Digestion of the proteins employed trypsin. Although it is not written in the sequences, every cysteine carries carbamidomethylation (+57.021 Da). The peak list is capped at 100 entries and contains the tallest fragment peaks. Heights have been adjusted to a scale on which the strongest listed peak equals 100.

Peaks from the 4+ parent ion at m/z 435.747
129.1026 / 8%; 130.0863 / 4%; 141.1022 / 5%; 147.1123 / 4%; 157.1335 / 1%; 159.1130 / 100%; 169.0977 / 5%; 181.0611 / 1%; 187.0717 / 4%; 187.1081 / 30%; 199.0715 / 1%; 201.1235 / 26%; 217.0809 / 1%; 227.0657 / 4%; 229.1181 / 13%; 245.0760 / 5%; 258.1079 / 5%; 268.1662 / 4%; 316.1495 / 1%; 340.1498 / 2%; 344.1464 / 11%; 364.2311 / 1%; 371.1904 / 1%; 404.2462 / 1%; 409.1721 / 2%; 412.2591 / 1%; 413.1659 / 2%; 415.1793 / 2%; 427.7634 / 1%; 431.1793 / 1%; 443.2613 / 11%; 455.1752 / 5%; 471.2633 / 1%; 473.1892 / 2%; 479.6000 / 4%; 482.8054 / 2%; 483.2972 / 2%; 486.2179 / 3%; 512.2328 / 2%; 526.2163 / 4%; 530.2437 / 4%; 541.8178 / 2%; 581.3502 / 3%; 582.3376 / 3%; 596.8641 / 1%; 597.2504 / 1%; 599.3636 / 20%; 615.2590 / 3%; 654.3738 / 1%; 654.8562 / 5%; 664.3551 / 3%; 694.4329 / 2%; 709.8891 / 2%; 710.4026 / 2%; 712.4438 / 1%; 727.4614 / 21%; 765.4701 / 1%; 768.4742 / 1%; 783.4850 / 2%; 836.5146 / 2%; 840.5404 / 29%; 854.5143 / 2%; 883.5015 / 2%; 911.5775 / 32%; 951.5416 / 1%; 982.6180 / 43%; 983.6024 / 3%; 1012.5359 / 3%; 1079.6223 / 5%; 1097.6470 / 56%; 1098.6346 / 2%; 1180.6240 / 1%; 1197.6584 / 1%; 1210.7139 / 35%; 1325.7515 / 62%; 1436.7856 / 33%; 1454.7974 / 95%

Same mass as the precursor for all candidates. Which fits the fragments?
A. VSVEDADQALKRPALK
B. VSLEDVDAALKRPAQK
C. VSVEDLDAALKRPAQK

VSVEDLDAALKRPAQK, option C. b and y ions with a match: 7 for A, 10 for B and 15 for C.

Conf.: confident
Matched peaks: [(129.10, "y1-H2O+"), (130.09, "y1-NH3+"), (147.11, "y1+"), (159.11, "a2+"), (169.10, "b2-H2O+"), (187.07, "int. DA"), (187.11, "b2+"), (201.12, "int. VE-CO"), (217.08, "int. ED-CO"), (227.07, "int. ED-H2O"), (229.12, "int. VE"), (245.08, "int. ED"), (258.11, "int. DAA"), (268.17, "b3-H2O+"), (316.15, "int. SVE"), (344.15, "int. VED"), (364.23, "y6++"), (371.19, "int. LDAA"), (404.25, "y11+++"), (412.26, "y7-NH3++"), (415.18, "int. DLDA"), (431.18, "int. SVED"), (443.26, "y4+"), (473.19, "int. EDLD"), (483.30, "y9-NH3++"), (512.23, "b5-H2O+"), (530.24, "b5+"), (582.34, "y5-NH3+"), (596.86, "y11-H2O++"), (599.36, "y5+"), (654.37, "y12-H2O++"), (727.46, "y6+"), (840.54, "y7+"), (911.58, "y8+"), (982.62, "y9+"), (1079.62, "y10-H2O+"), (1097.65, "y10+"), (1210.71, "y11+"), (1325.75, "y12+"), (1436.79, "y13-H2O+"), (1454.80, "y13+")]